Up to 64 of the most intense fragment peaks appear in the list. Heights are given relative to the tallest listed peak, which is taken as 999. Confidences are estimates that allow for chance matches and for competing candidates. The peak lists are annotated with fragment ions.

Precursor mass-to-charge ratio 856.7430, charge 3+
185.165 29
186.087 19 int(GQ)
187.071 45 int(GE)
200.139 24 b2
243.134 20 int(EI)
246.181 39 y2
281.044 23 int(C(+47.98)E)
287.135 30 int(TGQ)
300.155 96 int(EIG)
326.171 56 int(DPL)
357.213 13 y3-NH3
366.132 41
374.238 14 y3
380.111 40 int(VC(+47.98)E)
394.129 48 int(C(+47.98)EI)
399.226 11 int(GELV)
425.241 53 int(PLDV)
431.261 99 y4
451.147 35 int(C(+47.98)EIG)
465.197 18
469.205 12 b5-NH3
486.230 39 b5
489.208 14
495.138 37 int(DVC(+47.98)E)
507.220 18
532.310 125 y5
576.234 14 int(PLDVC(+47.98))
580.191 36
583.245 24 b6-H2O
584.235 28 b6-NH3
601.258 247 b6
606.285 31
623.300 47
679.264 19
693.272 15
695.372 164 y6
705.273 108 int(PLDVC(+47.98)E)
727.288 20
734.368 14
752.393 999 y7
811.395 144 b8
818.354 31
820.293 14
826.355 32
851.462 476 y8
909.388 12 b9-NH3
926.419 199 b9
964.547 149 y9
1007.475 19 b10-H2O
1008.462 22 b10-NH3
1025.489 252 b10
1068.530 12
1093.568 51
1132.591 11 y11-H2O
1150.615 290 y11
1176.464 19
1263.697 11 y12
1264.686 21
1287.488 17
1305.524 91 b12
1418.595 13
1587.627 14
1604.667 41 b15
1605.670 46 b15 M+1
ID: AKGDNDPLDVC(+47.98)EIGELVGYTGQVK (very likely)
Modifications: trioxidation on C11
Calculated mass: 2567.2061 Da
Share of listed intensity explained: 89%
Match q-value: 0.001
Protein match: Inorganic pyrophosphatase (SMACR_00229, A0A8S9A903)
Protein positions: 204-227
Species: Sordaria macrospora
Precursor neutral mass: 2567.207 Da

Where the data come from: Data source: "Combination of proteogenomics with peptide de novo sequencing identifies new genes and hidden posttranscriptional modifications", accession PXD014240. The sample analysed here came from Sordaria macrospora. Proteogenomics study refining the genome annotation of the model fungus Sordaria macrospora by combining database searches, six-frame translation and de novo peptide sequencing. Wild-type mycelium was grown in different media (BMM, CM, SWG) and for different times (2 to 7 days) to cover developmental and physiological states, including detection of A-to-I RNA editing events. Recorded for this sample: strain: R19027 (wild type); genotype: wild type; genome: PRJNA391581; material: mycelium; time: 7 days; medium: BMM liquid medium; method: trypsin digestion, pH 8. Protein cleavage by trypsin.